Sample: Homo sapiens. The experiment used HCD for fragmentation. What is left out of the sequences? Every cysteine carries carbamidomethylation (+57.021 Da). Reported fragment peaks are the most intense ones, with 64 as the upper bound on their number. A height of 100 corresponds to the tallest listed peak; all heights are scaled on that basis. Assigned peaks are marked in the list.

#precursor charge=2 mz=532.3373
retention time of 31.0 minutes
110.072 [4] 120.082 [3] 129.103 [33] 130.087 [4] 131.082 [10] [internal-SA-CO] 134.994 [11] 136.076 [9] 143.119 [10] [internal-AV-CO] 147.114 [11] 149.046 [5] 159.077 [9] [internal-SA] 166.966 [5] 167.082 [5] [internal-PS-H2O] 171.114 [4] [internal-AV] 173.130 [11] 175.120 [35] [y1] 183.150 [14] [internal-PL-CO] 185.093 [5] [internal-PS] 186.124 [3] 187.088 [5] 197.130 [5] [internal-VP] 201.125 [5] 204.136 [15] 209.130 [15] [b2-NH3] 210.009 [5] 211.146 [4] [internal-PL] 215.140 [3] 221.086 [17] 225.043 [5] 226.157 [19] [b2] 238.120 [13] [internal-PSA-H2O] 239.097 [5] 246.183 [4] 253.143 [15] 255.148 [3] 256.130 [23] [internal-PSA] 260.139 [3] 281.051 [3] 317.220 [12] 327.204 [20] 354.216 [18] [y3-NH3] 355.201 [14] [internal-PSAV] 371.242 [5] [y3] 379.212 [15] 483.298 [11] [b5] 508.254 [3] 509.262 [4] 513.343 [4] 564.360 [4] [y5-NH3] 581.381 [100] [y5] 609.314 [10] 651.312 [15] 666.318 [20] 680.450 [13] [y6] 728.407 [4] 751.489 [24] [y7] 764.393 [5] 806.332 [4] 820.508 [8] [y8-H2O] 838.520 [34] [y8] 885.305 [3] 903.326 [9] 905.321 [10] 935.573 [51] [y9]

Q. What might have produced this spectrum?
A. KPSAVPLPVR (0.99)

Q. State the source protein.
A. Small ribosomal subunit protein mS35 (MRPS35, P82673), residues 77 to 86.

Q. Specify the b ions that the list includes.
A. b2 and b5.

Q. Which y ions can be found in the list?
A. y1, y3, y5, y6, y7, y8 and y9.

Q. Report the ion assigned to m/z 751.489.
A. m/z 751.489, ion y7, the last 7 residues (AVPLPVR), charge 1+.